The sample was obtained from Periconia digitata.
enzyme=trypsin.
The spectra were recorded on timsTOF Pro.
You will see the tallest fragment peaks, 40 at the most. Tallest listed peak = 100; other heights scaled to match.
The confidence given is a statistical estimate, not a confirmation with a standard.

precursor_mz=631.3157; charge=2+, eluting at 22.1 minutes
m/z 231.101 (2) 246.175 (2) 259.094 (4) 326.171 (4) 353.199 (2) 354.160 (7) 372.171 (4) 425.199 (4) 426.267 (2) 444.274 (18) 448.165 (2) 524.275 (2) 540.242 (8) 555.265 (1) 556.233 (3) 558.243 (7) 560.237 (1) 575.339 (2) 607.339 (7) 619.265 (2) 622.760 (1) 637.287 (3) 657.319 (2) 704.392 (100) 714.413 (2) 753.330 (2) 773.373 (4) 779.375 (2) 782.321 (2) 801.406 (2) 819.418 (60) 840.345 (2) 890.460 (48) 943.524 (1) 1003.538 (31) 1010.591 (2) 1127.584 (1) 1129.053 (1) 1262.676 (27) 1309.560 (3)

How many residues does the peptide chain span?
Peptide length = 11 residues.

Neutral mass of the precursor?
The m/z less the proton mass (1.00728), all multiplied by 2, is 1260.617 Da.

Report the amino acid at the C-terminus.
Residue: lysine (K).

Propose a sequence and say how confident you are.
1) EELADPYPTVK (prob. 0.99)

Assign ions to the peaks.
a2 231.101 | y2 246.175 | b2 259.094 | b3-H2O 354.160 | b3 372.171 | b4-H2O 425.199 | y4-H2O 426.267 | y4 444.274 | b5 558.243 | y5 607.339 | b6-H2O 637.287 | y6 704.392 | y7-H2O 801.406 | y7 819.418 | y8 890.460 | y9 1003.538

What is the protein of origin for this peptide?
Fatty acid synthase subunit beta (PDIGIT_LOCUS13349, A0A9W4UNV6), residues 980 to 990.

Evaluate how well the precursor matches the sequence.
Calc. m/z 631.3192, error -5.5 ppm.

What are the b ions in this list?
b2, b3 and b5.

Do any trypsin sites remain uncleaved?
Zero.